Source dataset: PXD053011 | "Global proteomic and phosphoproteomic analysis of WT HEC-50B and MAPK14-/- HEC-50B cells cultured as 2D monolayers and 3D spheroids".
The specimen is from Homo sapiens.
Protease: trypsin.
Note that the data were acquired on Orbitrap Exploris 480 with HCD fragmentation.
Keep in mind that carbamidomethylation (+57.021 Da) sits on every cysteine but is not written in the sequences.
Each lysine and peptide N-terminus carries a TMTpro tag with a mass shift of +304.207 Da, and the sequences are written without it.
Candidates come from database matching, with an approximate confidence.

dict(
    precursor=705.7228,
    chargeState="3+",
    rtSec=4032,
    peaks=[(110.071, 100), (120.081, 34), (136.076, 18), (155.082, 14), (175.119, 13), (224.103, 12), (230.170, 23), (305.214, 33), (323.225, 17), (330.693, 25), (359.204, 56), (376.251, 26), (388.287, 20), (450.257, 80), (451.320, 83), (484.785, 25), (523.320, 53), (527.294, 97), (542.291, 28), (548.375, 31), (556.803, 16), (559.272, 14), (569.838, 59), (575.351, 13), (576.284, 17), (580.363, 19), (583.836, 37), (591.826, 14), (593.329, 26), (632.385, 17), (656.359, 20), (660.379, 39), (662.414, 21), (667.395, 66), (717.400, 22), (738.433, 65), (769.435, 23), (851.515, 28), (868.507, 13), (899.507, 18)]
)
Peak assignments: 451.32 [y(1)], 580.36 [y(2)], 667.40 [y(3)], 738.43 [y(4)], 851.52 [y(5)], 376.25 [b(1)], 523.32 [b(2)], 660.38 [b(3)], 330.69 [b(3) 2+], 717.40 [b(4)], 359.20 [b(4) 2+], 576.28 [b(8) 2+], 899.51 [b(6)-H3PO4], 450.26 [b(6)-H3PO4 2+], 527.29 [b(8)-H3PO4 2+], 583.84 [b(9)-H3PO4 2+], 632.39 [a(3)], 155.08 [int. PG], 110.07 [Imm-H], 120.08 [Imm-F], 305.21 [tag ion]
Ranked matches:
1) AFHGIS(+79.97)PGLLASEK [99%]
Modified residues: phosphorylation on S6
Elemental formula: C81[13C]14H154N19[15N]4O28P
Precursor mass error: +2.0 ppm
Explained intensity: 70%
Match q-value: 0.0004
From protein: Zinc finger and BTB domain-containing protein 4 (ZBTB4, Q9P1Z0)
Organism: Homo sapiens
Order taken from the database: I5-G8